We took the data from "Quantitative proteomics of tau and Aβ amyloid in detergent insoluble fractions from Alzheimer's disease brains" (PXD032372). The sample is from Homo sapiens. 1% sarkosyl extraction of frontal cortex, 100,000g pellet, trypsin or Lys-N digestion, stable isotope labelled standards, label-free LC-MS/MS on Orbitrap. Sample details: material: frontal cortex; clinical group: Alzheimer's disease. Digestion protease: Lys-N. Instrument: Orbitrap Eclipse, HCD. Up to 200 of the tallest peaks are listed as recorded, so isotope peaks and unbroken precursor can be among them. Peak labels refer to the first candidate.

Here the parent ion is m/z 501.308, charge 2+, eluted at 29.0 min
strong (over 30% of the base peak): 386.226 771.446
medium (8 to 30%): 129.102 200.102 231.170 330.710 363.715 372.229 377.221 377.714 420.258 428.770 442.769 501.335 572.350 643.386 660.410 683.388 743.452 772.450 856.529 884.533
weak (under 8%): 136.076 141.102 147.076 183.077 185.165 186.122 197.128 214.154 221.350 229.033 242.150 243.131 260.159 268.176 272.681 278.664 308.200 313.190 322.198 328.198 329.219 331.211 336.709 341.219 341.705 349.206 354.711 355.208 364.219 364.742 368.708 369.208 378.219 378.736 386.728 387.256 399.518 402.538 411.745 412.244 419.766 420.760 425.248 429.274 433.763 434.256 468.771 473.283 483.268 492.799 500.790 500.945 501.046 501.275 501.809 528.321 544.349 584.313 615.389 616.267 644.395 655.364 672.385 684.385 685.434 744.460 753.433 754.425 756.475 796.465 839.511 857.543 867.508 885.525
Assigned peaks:
y(2) +LV: 231.170
b(4): 473.283
b(5) +V: 572.350
b(6) +A: 643.386
b(6)^2+: 322.198
b(7) +Q: 771.446
b(7)^2+: 386.226
b(8) +L: 884.533
b(8)^2+: 442.769
y(3)-H2O: 341.219
b(2)-NH3: 268.176
b(3)-NH3: 355.208
b(6)-H2O^2+: 313.190
b(7)-H2O: 753.433
b(7)-NH3: 754.425
b(7)-H2O^2+: 377.221
b(7)-NH3^2+: 377.714
b(8)-NH3: 867.508
b(8)-H2O^2+: 433.763
b(8)-NH3^2+: 434.256
a(6): 615.389
a(7): 743.452
p-NH3^2+: 492.799
internal-AQ: 200.102
internal-QL-CO: 214.154
internal-QL: 242.150
b(7)-NH3^2+ isotope: 378.219
b(7)^2+ isotope: 386.728
b(6) isotope: 644.395
a(7) isotope: 744.460
b(7) isotope: 772.450
Candidate: KRSTVAQLV
Probability correct: 0.99
Modifications: none
Calculated monoisotopic mass: 1000.6029 Da
Explained intensity: 54%
From protein: ATP synthase F(1) complex subunit alpha, mitochondrial (ATP5F1A, P25705)
Organism: Homo sapiens